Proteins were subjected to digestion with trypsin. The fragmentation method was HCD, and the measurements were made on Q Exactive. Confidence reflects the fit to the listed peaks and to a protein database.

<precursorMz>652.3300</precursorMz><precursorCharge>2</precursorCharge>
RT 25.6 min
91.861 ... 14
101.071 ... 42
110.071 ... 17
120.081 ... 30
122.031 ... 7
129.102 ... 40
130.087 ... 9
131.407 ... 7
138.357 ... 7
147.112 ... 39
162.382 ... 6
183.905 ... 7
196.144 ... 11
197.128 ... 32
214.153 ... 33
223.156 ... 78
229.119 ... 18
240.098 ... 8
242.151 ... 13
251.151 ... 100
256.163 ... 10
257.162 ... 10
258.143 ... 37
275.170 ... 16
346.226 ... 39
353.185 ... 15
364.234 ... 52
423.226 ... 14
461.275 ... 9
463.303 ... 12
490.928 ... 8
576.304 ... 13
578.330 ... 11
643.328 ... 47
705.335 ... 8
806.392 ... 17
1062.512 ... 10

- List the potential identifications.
  QLQQTEDSVQK
Confidence: 90%

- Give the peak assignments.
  [(101.071, "a1"), (129.102, "y1-H2O"), (130.087, "y1-NH3"), (147.112, "y1"), (214.153, "a2"), (242.151, "b2"), (257.162, "y2-H2O"), (258.143, "y2-NH3"), (275.170, "y2"), (353.185, "b3-NH3"), (461.275, "y4"), (576.304, "y5"), (643.328, "parent-H2O++"), (705.335, "y6"), (806.392, "y7"), (1062.512, "y9")]